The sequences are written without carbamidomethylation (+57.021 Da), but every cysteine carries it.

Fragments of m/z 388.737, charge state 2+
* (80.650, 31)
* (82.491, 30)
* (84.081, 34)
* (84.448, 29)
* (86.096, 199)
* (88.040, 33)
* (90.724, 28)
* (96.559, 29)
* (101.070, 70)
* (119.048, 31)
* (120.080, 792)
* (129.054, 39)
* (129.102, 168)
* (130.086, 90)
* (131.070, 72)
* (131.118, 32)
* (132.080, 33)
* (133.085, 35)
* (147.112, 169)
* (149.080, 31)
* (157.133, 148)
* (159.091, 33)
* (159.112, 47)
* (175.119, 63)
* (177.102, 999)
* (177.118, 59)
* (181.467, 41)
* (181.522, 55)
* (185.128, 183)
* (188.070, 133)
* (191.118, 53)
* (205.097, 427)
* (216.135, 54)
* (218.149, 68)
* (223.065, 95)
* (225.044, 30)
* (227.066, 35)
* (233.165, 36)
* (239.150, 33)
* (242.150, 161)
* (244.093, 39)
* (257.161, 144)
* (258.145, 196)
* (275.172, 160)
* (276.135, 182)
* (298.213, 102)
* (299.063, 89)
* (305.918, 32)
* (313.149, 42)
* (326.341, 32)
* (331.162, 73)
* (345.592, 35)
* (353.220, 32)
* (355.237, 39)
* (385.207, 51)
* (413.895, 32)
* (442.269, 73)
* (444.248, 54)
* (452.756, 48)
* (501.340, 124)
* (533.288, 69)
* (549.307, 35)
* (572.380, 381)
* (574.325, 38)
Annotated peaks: y1 +K 147.112 | y2 +Q 275.172 | y4 +LL 501.340 | y5 +A 572.380 | b2 +GF 205.097 | b3 +A 276.135 | y1-H2O 129.102 | y1-NH3 130.086 | y2-H2O 257.161 | y2-NH3 258.145 | a2 177.102 | int(AL-CO) 157.133 | int(AL) 185.128 | int(LQ) 242.150 | int(ALL) 298.213 | int(LLQ) 355.237 | imm(K-NH3) 84.081 | imm(L/I) 86.096 | imm(Q) 101.070 | imm(F) 120.080
Possible sequences:
1) GFALLQK [moderate]
Precursor neutral mass: 775.459 Da

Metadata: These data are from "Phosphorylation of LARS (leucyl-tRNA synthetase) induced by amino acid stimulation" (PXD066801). Sampled organism(s): Homo sapiens. The study asks which post-translational modifications leucyl-tRNA synthetase (LARS) acquires when cells are stimulated with amino acids, linked to its lysosomal, mTORC1-activating role. FLAG-tagged LARS expressed in HEK293T cells was affinity-purified after 24 h amino acid starvation or after 1 h amino acid restimulation, and the LARS gel band was analysed for phosphorylation. Sample details: strain: HEK293T; material: cells; genotype: overexpression of FLAG-tagged LARS; extract: anti-FLAG affinity purification, in-gel digest of LARS band. The sample was digested using trypsin. Note that the instrument was Orbitrap Eclipse.